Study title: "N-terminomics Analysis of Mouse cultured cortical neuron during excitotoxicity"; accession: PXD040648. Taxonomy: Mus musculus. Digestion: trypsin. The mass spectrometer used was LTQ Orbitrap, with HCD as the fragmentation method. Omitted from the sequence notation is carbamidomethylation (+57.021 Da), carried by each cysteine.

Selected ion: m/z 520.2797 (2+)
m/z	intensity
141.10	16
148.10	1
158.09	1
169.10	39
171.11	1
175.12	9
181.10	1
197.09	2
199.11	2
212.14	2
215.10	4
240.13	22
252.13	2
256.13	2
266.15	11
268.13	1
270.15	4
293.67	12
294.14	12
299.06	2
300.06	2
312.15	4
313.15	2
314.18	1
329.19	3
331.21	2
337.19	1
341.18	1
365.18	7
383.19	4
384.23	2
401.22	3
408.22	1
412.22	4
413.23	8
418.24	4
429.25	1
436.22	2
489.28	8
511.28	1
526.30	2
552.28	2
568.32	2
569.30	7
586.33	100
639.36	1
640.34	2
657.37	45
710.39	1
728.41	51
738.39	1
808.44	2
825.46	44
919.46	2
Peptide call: [+42.0106]-ATPAAPASGVR (prob. 99%)
Elemental formula: C44H74N14O15
Precursor error: -0.9 ppm
Share of listed intensity explained: 94%
Cleavages seen: 8 of 10
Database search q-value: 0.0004
Organism: Mus musculus
Neutral mass: 1038.545 Da
Order not fixed by the main ion series: A1-T2, G9-V10
Interpreted peaks: {"141.10": "internal-PA-CO", "158.09": "y1-NH3", "169.10": "internal-PA", "171.11": "internal-TP-CO", "175.12": "y1", "181.10": "internal-TP-H2O", "197.09": "b2-H2O", "199.11": "internal-TP", "215.10": "b2", "240.13": "internal-PAA", "252.13": "internal-TPA-H2O", "256.13": "internal-PAS", "270.15": "internal-TPA", "293.67": "y6++", "294.14": "b3-H2O", "312.15": "b3", "313.15": "internal-PASG", "314.18": "y3-NH3", "329.19": "y7++", "331.21": "y3", "337.19": "internal-PAAP", "341.18": "internal-TPAA", "365.18": "b4-H2O", "383.19": "b4", "401.22": "y4-NH3", "408.22": "internal-PAAPA", "412.22": "internal-PASGV", "413.23": "y9++", "418.24": "y4", "436.22": "b5-H2O", "489.28": "y5", "511.28": "parent-H2O++", "568.32": "y6-H2O", "569.30": "y6-NH3", "586.33": "y6", "639.36": "y7-H2O", "640.34": "y7-NH3", "657.37": "y7", "710.39": "y8-H2O", "728.41": "y8", "825.46": "y9"}